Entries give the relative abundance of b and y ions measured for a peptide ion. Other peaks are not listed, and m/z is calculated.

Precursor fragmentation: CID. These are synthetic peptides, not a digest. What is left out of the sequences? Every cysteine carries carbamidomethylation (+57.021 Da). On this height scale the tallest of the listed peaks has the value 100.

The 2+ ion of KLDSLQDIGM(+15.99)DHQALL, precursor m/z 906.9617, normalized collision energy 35
357.2133	5	b3
444.2816	3	y4
450.7158	2	y8++
557.3293	5	b5
559.2816	2	b10++
581.3406	7	y5
628.8006	3	y11++
685.3879	11	b6
696.3675	4	y6
728.8586	2	y13++
749.3538	29	b13++
784.8723	38	b14++
786.3721	3	y14++
800.4149	38	b7
841.4143	100	b15++
842.9142	11	y15++
843.4029	7	y7
900.4244	2	y8
913.4989	9	b8
970.5204	3	b9
1013.5084	25	y9
1117.5558	3	b10
1128.5354	11	y10
1232.5828	9	b11
1256.5940	4	y11
1369.6780	9	y12
1456.7101	8	y13
1571.7369	3	y14

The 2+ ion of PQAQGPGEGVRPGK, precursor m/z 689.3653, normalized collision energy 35
226.1186	34	b2
297.1557	23	b3
301.1870	24	y3
425.2143	22	b4
448.7511	3	y9++
457.2881	29	y4
477.2618	9	y10++
482.2358	7	b5
539.2755	9	b11++
541.2911	3	y11++
556.3566	6	y5
576.8096	41	y12++
579.2885	2	b6
587.8018	2	b12++
613.3780	60	y6
616.3126	13	b13++
636.3100	4	b7
640.8389	19	y13++
742.4206	7	y7
765.3526	18	b8
799.4421	5	y8
822.3741	3	b9
896.4948	68	y9
921.4424	14	b10
953.5163	100	y10
1077.5436	46	b11
1081.5748	24	y11
1152.6119	75	y12
1231.6178	1	b13
1280.6705	1	y13

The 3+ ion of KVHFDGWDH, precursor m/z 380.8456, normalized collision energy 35
156.0768	34	y1
256.6526	9	b4++
257.6059	6	y4++
271.1037	11	y2
314.1661	37	b5++
315.1194	3	y5++
365.2296	37	b3
388.6536	40	y6++
435.7165	3	b7++
457.1830	23	y3
493.2299	17	b8++
506.7172	49	y8++
514.2045	100	y4
629.2314	43	y5
776.2998	9	y6

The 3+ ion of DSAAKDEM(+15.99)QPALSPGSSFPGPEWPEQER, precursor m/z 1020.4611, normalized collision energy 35
432.2201	2	y3
432.6738	1	b8++
535.7487	3	y8++
545.2295	2	b10++
564.2595	2	y9++
580.7480	2	b11++
588.2624	1	b6
612.7858	71	y10++
637.2901	3	b12++
658.3155	57	y5
680.8061	9	b13++
686.3200	15	y11++
717.3050	1	b7
729.8361	2	y12++
773.3521	2	y13++
801.3593	4	b16++
801.8628	3	y14++
844.3948	25	y6
850.3892	100	y15++
864.3404	4	b8
893.9052	89	y16++
918.4094	33	b18++
950.4472	7	y17++
966.9359	5	b19++
973.4374	3	y7
985.9658	2	y18++
992.3989	26	b9
995.4465	8	b20++
1034.4922	10	y19++
1043.9729	1	b21++
1070.4901	12	y8
1089.4517	1	b10
1098.5215	4	y20++
1108.4943	11	b22++
1127.5116	9	y9
1160.4888	9	b11
1201.5339	39	b23++
1224.5643	83	y10
1250.0603	1	b24++
1273.5729	45	b12
1294.0740	2	y23++
1314.5815	2	b25++
1358.1215	1	y24++
1360.6050	42	b13
1371.6328	7	y11
1378.6108	2	b26++
1393.6400	1	y25++
1443.1322	1	b27++
1458.6648	3	y12
1514.6792	2	b15
1545.6969	1	y13
1601.7112	1	b16
1602.7183	2	y14
1688.7432	3	b17
1699.7711	10	y15
1786.8031	5	y16
1835.8116	17	b18

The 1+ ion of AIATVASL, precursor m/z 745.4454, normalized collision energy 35
256.1656	3	b3
290.1711	3	y3
357.2133	8	b4
389.2395	7	y4
456.2816	64	b5
490.2871	26	y5
527.3188	93	b6
561.3243	25	y6
614.3508	100	b7
674.4083	2	y7

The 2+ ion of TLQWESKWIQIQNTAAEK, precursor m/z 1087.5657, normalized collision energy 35
343.1976	2	b3
347.1925	5	y3
418.2296	7	y4
501.7644	2	y9++
519.2773	6	y5
529.2769	7	b4
586.8086	1	b9++
633.3203	16	y6
658.3195	13	b5
715.3936	3	y12++
745.3515	14	b6
758.9095	3	y13++
761.3788	30	y7
771.4092	2	b12++
823.4308	2	y14++
828.4307	4	b13++
873.4465	10	b7
874.4629	43	y8
878.9545	3	b14++
914.4730	1	b15++
916.4705	28	y15++
949.9916	2	b16++
980.4998	23	y16++
1002.5214	60	y9
1014.5129	11	b17++
1037.0419	7	y17++
1059.5258	43	b8
1115.6055	49	y10
1172.6099	40	b9
1300.6685	22	b10
1301.6848	100	y11
1413.7526	29	b11
1429.7798	17	y12
1516.8118	40	y13
1541.8110	14	b12
1645.8544	15	y14
1655.8540	7	b13
1756.9017	4	b14
1827.9388	4	b15
1831.9337	9	y15
1898.9760	7	b16

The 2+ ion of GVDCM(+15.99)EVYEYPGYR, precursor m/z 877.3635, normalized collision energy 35
395.2037	2	y3
432.1548	2	b4
492.2565	100	y4
579.1901	2	b5
655.3198	62	y5
708.2327	5	b6
741.8051	9	y11++
784.3624	32	y6
799.3185	8	y12++
807.3011	33	b7
947.4258	73	y7
970.3645	18	b8
1046.4941	13	y8
1099.4071	32	b9
1175.5367	9	y9
1262.4705	70	b10
1322.5721	4	y10
1359.5232	3	b11
1579.6079	5	b13